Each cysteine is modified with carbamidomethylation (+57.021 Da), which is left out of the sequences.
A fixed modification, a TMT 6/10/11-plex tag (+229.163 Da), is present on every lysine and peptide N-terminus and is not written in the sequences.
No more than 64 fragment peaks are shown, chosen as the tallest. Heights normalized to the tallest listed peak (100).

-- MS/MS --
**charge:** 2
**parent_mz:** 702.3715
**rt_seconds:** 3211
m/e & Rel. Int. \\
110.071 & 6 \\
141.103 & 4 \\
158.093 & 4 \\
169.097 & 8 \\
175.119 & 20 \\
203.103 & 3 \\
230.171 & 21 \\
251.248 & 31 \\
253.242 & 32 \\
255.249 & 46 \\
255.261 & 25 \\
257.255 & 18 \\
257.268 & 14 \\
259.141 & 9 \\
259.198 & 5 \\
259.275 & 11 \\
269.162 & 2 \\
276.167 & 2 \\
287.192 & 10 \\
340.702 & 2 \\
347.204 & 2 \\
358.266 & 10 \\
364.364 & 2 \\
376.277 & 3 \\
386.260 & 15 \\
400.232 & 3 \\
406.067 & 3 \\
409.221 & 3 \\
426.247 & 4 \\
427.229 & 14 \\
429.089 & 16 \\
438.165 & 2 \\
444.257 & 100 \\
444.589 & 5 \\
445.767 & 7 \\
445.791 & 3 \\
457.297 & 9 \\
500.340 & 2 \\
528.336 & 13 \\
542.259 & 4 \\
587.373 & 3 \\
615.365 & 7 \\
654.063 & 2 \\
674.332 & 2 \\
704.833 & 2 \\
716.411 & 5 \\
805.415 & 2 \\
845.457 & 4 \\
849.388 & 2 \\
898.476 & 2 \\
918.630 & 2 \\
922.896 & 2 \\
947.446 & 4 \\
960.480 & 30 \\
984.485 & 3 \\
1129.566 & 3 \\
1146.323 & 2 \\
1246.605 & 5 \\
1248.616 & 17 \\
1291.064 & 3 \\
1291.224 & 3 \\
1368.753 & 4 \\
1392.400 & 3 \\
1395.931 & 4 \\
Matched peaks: [(141.103, "int(PA-CO)"), (158.093, "y1-NH3"), (169.097, "int(PA)"), (175.119, "y1"), (230.171, "tag ion"), (259.141, "y2-NH3"), (259.198, "a1"), (276.167, "y2"), (287.192, "b1"), (347.204, "y3"), (358.266, "a2"), (386.260, "b2"), (426.247, "y4-H2O"), (427.229, "y4-NH3"), (444.257, "y4"), (457.297, "b3"), (500.340, "a4"), (528.336, "b4"), (542.259, "y5-NH3"), (587.373, "a5"), (615.365, "b5"), (716.411, "b6"), (845.457, "b7"), (947.446, "y9"), (960.480, "b8")]
Best match: GVAASTEDPATR - 0.99
Mods: only the fixed ones
Elemental formula: C55[13C]4H99N16[15N]O22
Calculated monoisotopic mass: 1402.7255 Da
Explained intensity: 51%
Protein: Talin 1 (A0A3Q2DFV7)
Position in protein: 1061-1072
Species: Cyprinodon variegatus

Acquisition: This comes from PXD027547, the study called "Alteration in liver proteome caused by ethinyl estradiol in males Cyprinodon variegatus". Species sampled: Cyprinodon variegatus. Experimental condition: run type: fraction series; material: liver; sex: male; TMT mix: 5 ethinyl estradiol 100 ng/L pools and 5 solvent control (DMSO) pools; time: 7 days exposure. Proteolysis: trypsin. The mass spectrometer was LTQ Orbitrap Elite.